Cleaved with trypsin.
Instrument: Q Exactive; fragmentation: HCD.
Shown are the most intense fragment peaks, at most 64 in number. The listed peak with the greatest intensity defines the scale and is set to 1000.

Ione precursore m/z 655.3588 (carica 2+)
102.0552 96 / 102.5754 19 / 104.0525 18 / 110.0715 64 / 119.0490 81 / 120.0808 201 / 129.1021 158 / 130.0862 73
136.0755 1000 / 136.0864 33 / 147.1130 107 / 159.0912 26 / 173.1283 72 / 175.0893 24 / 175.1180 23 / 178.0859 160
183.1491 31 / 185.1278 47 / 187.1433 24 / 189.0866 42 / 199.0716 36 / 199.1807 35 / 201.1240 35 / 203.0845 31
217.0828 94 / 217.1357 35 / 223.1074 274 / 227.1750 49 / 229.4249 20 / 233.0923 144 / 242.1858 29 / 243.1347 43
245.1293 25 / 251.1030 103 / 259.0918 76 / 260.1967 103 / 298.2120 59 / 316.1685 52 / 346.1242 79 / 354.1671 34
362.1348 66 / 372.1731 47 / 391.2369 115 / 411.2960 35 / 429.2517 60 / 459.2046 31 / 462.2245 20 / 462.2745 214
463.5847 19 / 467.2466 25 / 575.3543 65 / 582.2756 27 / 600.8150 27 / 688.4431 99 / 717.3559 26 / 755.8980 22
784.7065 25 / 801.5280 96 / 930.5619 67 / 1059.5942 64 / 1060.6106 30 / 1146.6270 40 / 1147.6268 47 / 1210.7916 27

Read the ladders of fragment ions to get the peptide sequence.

Precursor m/z 655.3588 at 2+ works out to 1308.703 Da neutral mass.

The y ions, taken from the C-terminus, build up from water plus a proton (19.018):
y1 147.1130: +128.0952 = K
y2 260.1967: +113.0837 = L/I
y3 391.2369: +131.0402 = M
y4 462.2745: +71.0376 = A
y5 575.3543: +113.0798 = L/I
y6 688.4431: +113.0888 = L/I
y7 801.5280: +113.0849 = L/I
y8 930.5619: +129.0339 = E
Going from the last y ion to the whole peptide (MH+): 379.15 = a stretch that the mass alone does not identify

So far the sequence reads [379.15]ELLLAMLK, with masses in place of the unread parts. L is written for L/I.

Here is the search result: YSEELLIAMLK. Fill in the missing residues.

Gap 379.15 -> YSE (379.138)
The whole peptide comes to 1308.700 Da, against 1308.703 measured.

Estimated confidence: 0.99
Ion assignments: 102.0552 = Imm-E | 104.0525 = Imm-M | 129.1021 = y1-H2O | 130.0862 = y1-NH3 | 136.0755 = Imm-Y | 147.1130 = y1 | 175.0893 = AM-CO internal | 185.1278 = IA internal | 189.0866 = SE-CO internal | 199.0716 = SE-H2O internal | 199.1807 = LL-CO internal | 203.0845 = AM internal | 217.0828 = SE internal | 217.1357 = ML-CO internal | 223.1074 = a2 | 227.1750 = LL internal | 233.0923 = b2-H2O | 242.1858 = y2-H2O | 243.1347 = EL internal | 245.1293 = ML internal | 251.1030 = b2 | 259.0918 = EE internal | 260.1967 = y2 | 298.2120 = LIA internal | 316.1685 = IAM internal | 346.1242 = SEE internal | 354.1671 = EEL-H2O internal | 362.1348 = b3-H2O | 372.1731 = EEL internal | 391.2369 = y3 | 411.2960 = LLIA internal | 429.2517 = LIAM internal | 459.2046 = SEEL internal | 462.2745 = y4 | 575.3543 = y5 | 688.4431 = y6 | 801.5280 = y7 | 930.5619 = y8